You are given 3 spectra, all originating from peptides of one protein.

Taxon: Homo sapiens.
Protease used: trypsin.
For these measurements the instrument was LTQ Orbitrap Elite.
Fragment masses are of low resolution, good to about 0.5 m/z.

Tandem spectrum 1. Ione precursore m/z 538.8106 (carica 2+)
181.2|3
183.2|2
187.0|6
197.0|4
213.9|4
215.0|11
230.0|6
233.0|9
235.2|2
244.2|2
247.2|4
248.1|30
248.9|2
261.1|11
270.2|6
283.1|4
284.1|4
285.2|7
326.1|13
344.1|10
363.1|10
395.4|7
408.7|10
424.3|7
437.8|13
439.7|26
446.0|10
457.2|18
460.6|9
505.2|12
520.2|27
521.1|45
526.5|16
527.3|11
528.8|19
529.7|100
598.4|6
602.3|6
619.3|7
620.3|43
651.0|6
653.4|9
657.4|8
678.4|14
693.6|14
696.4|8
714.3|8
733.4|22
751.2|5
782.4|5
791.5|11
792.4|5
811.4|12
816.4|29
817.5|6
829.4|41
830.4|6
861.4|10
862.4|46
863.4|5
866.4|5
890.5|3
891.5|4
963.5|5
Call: LTELGTVDPK(+4.03) [99%]
Peak labels:
248.1 → y2
363.1 → y3
620.3 → y6
733.4 → y7
862.4 → y8
963.5 → y9
215.0 → b2
344.1 → b3
457.2 → b4
714.3 → b7
829.4 → b8
602.3 → y6-H2O
197.0 → b2-H2O
326.1 → b3-H2O
696.4 → b7-H2O
811.4 → b8-H2O
187.0 → a2
529.7 → precursor-H2O^2
830.4 → b8+i
863.4 → y8+i

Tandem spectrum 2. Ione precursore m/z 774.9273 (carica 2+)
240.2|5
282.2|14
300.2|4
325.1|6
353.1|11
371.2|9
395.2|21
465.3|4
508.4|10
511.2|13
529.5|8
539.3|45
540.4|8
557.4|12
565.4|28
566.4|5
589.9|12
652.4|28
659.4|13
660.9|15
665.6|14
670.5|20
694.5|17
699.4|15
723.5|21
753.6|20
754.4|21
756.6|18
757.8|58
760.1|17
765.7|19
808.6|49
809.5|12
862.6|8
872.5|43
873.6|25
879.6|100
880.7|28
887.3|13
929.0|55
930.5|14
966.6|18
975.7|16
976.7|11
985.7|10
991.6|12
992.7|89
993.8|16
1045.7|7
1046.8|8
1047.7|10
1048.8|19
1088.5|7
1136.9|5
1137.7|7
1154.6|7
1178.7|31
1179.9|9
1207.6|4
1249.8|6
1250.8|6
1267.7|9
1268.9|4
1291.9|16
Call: EQLWLANEGLITR(+6.02) [99%]
Peak labels:
282.2 → y2
395.2 → y3
508.4 → y4
565.4 → y5
694.5 → y6
808.6 → y7
879.6 → y8
992.7 → y9
1178.7 → y10
589.9 → y10^2
1291.9 → y11
371.2 → b3
557.4 → b4
670.5 → b5
1154.6 → b10
1267.7 → b11
862.6 → y8-NH3
240.2 → b2-H2O
539.3 → b4-H2O
652.4 → b5-H2O
723.5 → b6-H2O
966.6 → b8-H2O
1137.7 → b10-NH3
1249.8 → b11-H2O
529.5 → a4
566.4 → y5+i
809.5 → y7+i
880.7 → y8+i
993.8 → y9+i
1179.9 → y10+i
1268.9 → b11+i

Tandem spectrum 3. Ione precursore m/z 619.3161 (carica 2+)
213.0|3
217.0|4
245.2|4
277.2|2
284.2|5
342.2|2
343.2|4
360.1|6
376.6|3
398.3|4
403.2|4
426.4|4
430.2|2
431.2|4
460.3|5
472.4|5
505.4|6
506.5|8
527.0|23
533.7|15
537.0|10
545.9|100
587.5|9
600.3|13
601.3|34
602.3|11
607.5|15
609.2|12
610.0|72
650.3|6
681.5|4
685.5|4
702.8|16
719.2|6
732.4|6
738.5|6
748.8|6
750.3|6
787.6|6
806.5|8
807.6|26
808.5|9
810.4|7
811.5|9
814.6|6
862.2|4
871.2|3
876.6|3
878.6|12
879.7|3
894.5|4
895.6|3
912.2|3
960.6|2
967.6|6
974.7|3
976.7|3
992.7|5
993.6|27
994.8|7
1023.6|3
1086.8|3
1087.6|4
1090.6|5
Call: FPDAGEDELLK(+4.03) [99%]
Peak labels:
506.5 → y4
807.6 → y7
878.6 → y8
993.6 → y9
1090.6 → y10
545.9 → y10^2
245.2 → b2
431.2 → b4
732.4 → b7
1087.6 → b10
976.7 → y9-NH3
537.0 → y10-H2O^2
342.2 → b3-H2O
600.3 → b6-NH3
610.0 → precursor-H2O^2
808.5 → y7+i
879.7 → y8+i

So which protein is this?
Ras GTPase-activating-like protein IQGAP1 (IQGAP1, P46940).